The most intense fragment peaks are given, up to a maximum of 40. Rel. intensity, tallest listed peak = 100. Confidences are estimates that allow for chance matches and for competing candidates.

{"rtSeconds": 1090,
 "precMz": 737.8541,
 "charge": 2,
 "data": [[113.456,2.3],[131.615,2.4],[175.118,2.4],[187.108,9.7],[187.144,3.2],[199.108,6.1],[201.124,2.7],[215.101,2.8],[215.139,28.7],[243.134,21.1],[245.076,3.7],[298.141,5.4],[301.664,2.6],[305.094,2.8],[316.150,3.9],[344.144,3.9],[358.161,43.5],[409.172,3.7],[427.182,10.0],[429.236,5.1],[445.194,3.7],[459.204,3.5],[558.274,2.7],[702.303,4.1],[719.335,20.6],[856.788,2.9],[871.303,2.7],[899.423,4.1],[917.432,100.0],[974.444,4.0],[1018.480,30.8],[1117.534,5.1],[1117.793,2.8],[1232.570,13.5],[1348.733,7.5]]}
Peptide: IEDVTPTPSD[Carbamidomethyl]STR
Reliability: 70%
Ion assignments: y1 = 175.118 | DV-CO internal = 187.108 | TP internal = 199.108 | VT internal = 201.124 | DV internal = 215.101 | a2 = 215.139 | b2 = 243.134 | ED internal = 245.076 | DVT-H2O internal = 298.141 | DVT internal = 316.150 | EDV internal = 344.144 | b3 = 358.161 | EDVT internal = 445.194 | b5 = 558.274 | y6-NH3 = 702.303 | y6 = 719.335 | y8-H2O = 899.423 | y8 = 917.432 | y9 = 1018.480 | y10 = 1117.534 | y11 = 1232.570

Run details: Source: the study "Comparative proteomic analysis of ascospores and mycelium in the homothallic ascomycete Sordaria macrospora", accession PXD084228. Sample from Sordaria macrospora. Sample conditions: genotype: wild type; medium: SWG medium. Protein cleavage by trypsin. Run on Q Exactive HF, fragmented with HCD.